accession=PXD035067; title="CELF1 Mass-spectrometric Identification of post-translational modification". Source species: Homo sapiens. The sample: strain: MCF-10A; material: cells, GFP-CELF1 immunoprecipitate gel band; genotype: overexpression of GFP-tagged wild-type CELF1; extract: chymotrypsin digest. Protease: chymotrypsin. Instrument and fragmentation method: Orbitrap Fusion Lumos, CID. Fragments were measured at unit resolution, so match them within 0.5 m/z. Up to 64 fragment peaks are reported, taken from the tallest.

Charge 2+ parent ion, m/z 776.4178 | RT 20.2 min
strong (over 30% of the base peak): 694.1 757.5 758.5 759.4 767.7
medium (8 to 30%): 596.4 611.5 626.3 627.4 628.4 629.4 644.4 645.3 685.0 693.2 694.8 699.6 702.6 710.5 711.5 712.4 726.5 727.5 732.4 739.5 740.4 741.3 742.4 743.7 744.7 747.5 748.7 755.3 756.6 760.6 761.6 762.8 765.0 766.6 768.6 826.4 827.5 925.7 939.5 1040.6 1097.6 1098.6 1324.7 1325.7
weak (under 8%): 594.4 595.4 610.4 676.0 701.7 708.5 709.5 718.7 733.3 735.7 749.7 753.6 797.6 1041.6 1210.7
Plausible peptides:
- VKNLGTIAKSGTSEF [0.99]
PTMs: none
Molecular formula: C68H114N18O23
Error: -6.0 ppm
Backbone bonds with an ion: 9 of 14
Interpreted peaks:
- 627.4: y6
- 755.3: y7 +K
- 826.4: y8 +A
- 939.5: y9 +I
- 1040.6: y10 +T
- 1097.6: y11 +G
- 1210.7: y12 +L
- 1324.7: y13 +N
- 726.5: b7
- 797.6: b8 +A
- 925.7: b9 +K
- 694.1: b14++
- 596.4: b6-NH3
- 708.5: b7-H2O
- 709.5: b7-NH3
- 767.7: prec-H2O++
- 827.5: y8 iso1
- 1098.6: y11 iso1
- 1325.7: y13 iso1